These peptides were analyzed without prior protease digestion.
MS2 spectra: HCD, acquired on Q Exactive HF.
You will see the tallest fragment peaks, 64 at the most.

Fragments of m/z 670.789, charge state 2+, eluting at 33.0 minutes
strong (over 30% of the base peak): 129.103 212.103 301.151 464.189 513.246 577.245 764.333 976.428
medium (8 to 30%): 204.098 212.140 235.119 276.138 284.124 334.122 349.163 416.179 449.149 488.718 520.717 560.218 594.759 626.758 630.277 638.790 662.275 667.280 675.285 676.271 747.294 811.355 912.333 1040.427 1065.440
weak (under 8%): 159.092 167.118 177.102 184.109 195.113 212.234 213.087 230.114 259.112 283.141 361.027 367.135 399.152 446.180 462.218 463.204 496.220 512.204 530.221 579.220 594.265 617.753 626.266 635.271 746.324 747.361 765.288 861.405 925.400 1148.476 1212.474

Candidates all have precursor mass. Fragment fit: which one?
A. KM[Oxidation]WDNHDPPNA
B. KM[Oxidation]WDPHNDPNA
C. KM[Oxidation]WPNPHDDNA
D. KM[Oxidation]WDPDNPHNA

Choose B, KM[Oxidation]WDPHNDPNA.

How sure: 99%
Annotated peaks:
  159.092 imm W
  184.109 int(PN-28)
  204.098 y2
  212.103 int(PN)
  212.140 b2-64
  213.087 int(DP)
  235.119 int(PH)
  259.112 b2-17
  276.138 b2
  283.141 y3-18
  284.124 y3-17
  301.151 y3
  334.122 int(M[Oxidation]W)
  349.163 int(PHN)
  367.135 int(HND)
  399.152 y4-17
  416.179 y4
  449.149 int(M[Oxidation]WD)
  462.218 b3
  463.204 b7^2
  464.189 int(DPHN)
  513.246 b4-64
  520.717 b8^2
  530.221 y5
  560.218 b4-17
  577.245 b4
  617.753 b10-17^2
  626.266 b10^2
  638.790 p-64^2
  662.275 p-17^2
  667.280 y6
  675.285 int(PHNDPN)
  746.324 y7-18
  747.361 b6-64
  764.333 y7
  811.355 b6
  861.405 b7-64
  925.400 b7
  976.428 b8-64
  1040.427 b8
  1065.440 y9
  1148.476 y10-64
  1212.474 y10